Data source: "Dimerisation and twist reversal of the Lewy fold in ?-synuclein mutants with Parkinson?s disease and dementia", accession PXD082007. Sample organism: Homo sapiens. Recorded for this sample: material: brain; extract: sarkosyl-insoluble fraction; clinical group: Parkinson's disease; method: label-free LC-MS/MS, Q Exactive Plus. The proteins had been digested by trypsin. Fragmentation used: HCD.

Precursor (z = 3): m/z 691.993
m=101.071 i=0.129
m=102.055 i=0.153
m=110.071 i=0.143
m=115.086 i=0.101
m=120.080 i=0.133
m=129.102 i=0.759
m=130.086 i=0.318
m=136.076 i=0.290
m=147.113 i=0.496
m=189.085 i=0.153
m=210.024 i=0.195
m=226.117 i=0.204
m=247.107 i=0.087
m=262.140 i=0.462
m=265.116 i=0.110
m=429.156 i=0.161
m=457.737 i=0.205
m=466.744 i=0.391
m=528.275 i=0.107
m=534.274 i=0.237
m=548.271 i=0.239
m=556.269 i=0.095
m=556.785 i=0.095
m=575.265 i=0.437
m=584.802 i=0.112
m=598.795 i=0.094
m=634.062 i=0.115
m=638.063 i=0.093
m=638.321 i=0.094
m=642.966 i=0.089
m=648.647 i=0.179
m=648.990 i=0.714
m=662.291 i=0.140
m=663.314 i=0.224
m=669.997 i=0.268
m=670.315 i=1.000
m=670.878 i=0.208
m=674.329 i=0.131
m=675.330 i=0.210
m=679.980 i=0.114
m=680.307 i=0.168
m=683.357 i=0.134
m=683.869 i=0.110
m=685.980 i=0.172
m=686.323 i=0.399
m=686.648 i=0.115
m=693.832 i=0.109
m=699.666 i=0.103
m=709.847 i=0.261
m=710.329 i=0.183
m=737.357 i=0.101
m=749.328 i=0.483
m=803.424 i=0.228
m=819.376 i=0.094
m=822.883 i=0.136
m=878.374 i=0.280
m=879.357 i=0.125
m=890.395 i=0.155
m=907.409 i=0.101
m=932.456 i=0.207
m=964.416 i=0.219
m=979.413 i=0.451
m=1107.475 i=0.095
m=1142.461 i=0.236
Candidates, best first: {"LEREFKEYTESSPSEDK": "99%"}
Modified residues: none
Molecular formula: C89H136N22O35
Share of listed intensity explained: 52%
Cleavages seen: 11 of 16
Observed mass: 2072.957 Da
Order taken from the database: L1-E4, P13-E15
Interpreted peaks:
m=101.071 i=0.129 [?]
m=102.055 i=0.153 [imm. E]
m=110.071 i=0.143 [?]
m=115.086 i=0.101 [?]
m=120.080 i=0.133 [imm. F]
m=129.102 i=0.759 [y_1-H2O]
m=130.086 i=0.318 [y_1-NH3]
m=136.076 i=0.290 [imm. Y]
m=147.113 i=0.496 [y_1]
m=189.085 i=0.153 [?]
m=210.024 i=0.195 [?]
m=226.117 i=0.204 [?]
m=247.107 i=0.087 [?]
m=262.140 i=0.462 [y_2]
m=265.116 i=0.110 [?]
m=429.156 i=0.161 [PSED internal]
m=457.737 i=0.205 [b_7-H2O++]
m=466.744 i=0.391 [b_7++]
m=528.275 i=0.107 [b_4]
m=534.274 i=0.237 [?]
m=548.271 i=0.239 [b_8++]
m=556.269 i=0.095 [?]
m=556.785 i=0.095 [?]
m=575.265 i=0.437 [y_5]
m=584.802 i=0.112 [?]
m=598.795 i=0.094 [b_9++]
m=634.062 i=0.115 [?]
m=638.063 i=0.093 [?]
m=638.321 i=0.094 [?]
m=642.966 i=0.089 [?]
m=648.647 i=0.179 [?]
m=648.990 i=0.714 [?]
m=662.291 i=0.140 [y_6]
m=663.314 i=0.224 [b_10++]
m=669.997 i=0.268 [?]
m=670.315 i=1.000 [?]
m=670.878 i=0.208 [?]
m=674.329 i=0.131 [?]
m=675.330 i=0.210 [b_5]
m=679.980 i=0.114 [?]
m=680.307 i=0.168 [?]
m=683.357 i=0.134 [?]
m=683.869 i=0.110 [?]
m=685.980 i=0.172 [prec-H2O+++]
m=686.323 i=0.399 [prec-NH3+++]
m=686.648 i=0.115 [?]
m=693.832 i=0.109 [?]
m=699.666 i=0.103 [?]
m=709.847 i=0.261 [?]
m=710.329 i=0.183 [?]
m=737.357 i=0.101 [?]
m=749.328 i=0.483 [y_7]
m=803.424 i=0.228 [b_6]
m=819.376 i=0.094 [?]
m=822.883 i=0.136 [?]
m=878.374 i=0.280 [y_8]
m=879.357 i=0.125 [?]
m=890.395 i=0.155 [?]
m=907.409 i=0.101 [y_15-H2O++]
m=932.456 i=0.207 [?]
m=964.416 i=0.219 [b_16++]
m=979.413 i=0.451 [y_9]
m=1107.475 i=0.095 [?]
m=1142.461 i=0.236 [y_10]